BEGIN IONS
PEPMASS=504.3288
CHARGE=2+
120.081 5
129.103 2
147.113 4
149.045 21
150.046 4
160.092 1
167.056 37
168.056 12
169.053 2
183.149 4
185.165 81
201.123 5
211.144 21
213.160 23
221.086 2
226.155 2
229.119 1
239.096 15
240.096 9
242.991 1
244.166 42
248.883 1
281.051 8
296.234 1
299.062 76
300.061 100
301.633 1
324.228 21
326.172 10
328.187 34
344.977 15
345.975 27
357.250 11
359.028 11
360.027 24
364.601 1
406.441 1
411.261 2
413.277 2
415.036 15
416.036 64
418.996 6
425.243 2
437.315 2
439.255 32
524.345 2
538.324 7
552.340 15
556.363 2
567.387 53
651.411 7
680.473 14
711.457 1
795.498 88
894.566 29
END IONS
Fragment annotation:
  795.498 y7
  185.165 a2
  567.387 y5
  244.166 y2
  328.187 b3
  439.255 internal DIPL
  894.566 y8
  213.160 b2
  324.228 internal IPL
  211.144 internal IP
  680.473 y6
  357.250 y3
  326.172 internal DIP
  538.324 b5
  651.411 b6
  201.123 internal DI-CO
  183.149 internal IP-CO
  147.113 y1
  226.155 y2-H2O
  425.243 internal VDIP
  129.103 y1-H2O
  437.315 internal IPLL
  229.119 internal DI
Putative peptide: IVDIPLLPK
Estimated confidence: 0.99
Molecular formula: C49H86N10O12
Precursor error: +0.4 ppm
Matched intensity: 51%
Protein match: tRNA (Guanine-N(7)-)-methyltransferase non-catalytic subunit wuho (LOC113500666, A0A7E5W9K8)
Protein's organism: Trichoplusia ni
Precursor neutral mass: 1006.643 Da

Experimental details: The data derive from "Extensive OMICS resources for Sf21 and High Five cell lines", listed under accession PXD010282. Organisms in this study: Spodoptera frugiperda and Trichoplusia ni. Experimental condition: strain: High Five; material: cells; extract: tryptic peptides, high pH reversed-phase prefractionated; method: MaxQuant Andromeda peak list, HCD FTMS. Enzyme used for proteolysis: trypsin. Note that fragments of known charge are reported as if singly charged.